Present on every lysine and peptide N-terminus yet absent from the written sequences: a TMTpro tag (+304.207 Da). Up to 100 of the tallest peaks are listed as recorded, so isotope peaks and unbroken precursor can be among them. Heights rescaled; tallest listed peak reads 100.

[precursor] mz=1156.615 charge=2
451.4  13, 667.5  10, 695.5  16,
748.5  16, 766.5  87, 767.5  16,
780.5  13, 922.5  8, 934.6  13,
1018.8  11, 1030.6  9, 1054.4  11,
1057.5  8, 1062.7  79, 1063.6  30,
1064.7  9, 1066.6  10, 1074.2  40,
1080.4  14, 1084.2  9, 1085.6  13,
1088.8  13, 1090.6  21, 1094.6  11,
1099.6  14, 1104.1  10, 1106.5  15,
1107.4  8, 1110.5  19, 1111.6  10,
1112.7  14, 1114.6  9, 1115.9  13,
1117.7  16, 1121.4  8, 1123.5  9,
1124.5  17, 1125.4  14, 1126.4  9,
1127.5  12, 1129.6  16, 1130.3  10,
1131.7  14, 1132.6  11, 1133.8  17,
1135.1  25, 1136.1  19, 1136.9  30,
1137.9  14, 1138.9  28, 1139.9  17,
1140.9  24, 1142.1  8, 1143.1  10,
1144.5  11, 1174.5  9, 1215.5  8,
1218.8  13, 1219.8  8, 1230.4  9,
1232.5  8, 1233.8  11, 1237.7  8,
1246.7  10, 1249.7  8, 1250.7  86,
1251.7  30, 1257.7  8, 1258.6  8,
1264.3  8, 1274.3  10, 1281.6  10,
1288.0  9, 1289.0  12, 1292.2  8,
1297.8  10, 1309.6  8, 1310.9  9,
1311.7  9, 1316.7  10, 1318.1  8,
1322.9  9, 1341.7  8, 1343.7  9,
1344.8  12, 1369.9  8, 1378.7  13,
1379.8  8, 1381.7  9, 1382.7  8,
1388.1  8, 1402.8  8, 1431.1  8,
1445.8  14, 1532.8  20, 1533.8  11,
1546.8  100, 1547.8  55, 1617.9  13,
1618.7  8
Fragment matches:
780.5: y6
1250.7: y11
1378.7: y12
1546.8: y14
667.5: b3
766.5: b4
934.6: b6
1062.7: b7
1344.8: b10
1445.8: b11
1532.8: b12
748.5: b4-H2O
1131.7: a8
767.5: b4 13C
1063.6: b7 13C
1251.7: y11 13C
1379.8: y12 13C
1533.8: b12 13C
1547.8: y14 13C
Rank 1: FQSVPAQPGQTSPLLQYF (90%)
Mods: only the fixed ones
Elemental formula: C102[13C]7H163N23[15N]2O30
Bond coverage: 7 of 17
Taxon: Homo sapiens
Specificity: one end was not made by the enzyme

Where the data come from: Species sampled: Homo sapiens. The sample: strain: HEK293T; material: cultured cells; extract: AHA-labelled newly synthesized proteins, streptavidin enrichment. Proteins were cut into peptides with trypsin. The fragmentation method was CID, and the measurements were made on Orbitrap Fusion Lumos. Fragment tolerance: 0.5 m/z.